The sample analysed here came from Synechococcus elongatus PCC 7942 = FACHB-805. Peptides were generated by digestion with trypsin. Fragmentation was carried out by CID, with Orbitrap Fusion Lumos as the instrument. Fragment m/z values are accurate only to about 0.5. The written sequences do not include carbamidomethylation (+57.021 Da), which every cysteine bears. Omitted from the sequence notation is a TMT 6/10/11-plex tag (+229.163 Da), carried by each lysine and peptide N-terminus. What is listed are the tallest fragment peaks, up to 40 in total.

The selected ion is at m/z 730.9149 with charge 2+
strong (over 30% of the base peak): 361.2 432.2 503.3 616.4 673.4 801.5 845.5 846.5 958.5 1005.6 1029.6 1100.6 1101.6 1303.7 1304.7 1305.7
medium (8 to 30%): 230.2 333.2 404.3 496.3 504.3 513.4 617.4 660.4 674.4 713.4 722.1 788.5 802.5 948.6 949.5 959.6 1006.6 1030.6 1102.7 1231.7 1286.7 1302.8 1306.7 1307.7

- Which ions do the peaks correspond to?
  {"513.4": "y5", "660.4": "y6 +F", "788.5": "y8 +GA", "845.5": "y9 +G", "958.5": "y10 +L", "1029.6": "y11 +A", "1100.6": "y12 +A", "361.2": "b1 +M", "432.2": "b2 +A", "503.3": "b3 +A", "616.4": "b4 +L", "673.4": "b5 +G", "801.5": "b7 +GA", "948.6": "b8 +F", "1005.6": "b9 +G", "1286.7": "b12 +PIA", "496.3": "y5-NH3", "333.2": "a1", "404.3": "a2", "713.4": "y7-H2O or b6-NH3", "722.1": "precursor-H2O^2", "504.3": "b3 isotope", "617.4": "b4 isotope", "674.4": "b5 isotope", "802.5": "b7 isotope", "846.5": "y9 isotope", "949.5": "b8 isotope", "959.6": "y10 isotope", "1006.6": "b9 isotope", "1030.6": "y11 isotope", "1101.6": "y12 isotope"}

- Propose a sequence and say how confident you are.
  MAALGGAFGPIAR (0.99)